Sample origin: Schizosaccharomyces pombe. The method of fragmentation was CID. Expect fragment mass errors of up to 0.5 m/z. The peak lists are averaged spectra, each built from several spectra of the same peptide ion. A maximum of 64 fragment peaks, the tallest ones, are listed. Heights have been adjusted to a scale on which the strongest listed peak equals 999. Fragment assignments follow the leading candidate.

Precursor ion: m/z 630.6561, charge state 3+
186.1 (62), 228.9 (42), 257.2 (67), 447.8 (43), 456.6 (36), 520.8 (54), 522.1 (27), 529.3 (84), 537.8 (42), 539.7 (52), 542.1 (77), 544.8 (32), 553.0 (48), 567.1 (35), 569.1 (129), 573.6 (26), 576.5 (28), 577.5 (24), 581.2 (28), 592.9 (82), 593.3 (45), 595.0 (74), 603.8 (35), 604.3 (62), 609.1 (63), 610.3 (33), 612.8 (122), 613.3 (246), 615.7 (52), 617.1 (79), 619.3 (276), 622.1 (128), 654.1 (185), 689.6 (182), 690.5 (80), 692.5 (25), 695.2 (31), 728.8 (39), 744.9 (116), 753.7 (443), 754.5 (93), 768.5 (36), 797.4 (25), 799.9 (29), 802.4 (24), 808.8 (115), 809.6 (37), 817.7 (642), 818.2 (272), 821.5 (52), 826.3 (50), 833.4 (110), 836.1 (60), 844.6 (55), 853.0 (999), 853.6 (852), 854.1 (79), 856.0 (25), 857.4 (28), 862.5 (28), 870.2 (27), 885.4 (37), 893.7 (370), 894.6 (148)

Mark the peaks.
522.1: y(4)
619.3: y(5)
654.1: y(11)^2
689.6: y(12)^2
753.7: y(13)^2
817.7: y(14)^2
853.0: y(15)^2
569.1: y(15)^3
592.9: y(16)^3
186.1: b(2)
257.2: b(3)

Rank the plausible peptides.
NAAQQAAEVLFKPM[Oxidation]AER, probability 0.99

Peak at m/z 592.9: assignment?
mz=592.9; ion=y(16)^3; description=the last 16 residues (AAQQAAEVLFKPMAER), charge 3+

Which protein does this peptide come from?
Swi5-dependent recombination DNA repair protein 1 (sfr1, Q9USV1), residues 227 to 243.

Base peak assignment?
m/z 853.0, ion y(15)^2, the last 15 residues (AQQAAEVLFKPMAER), charge 2+.

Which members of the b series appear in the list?
b2 and b3.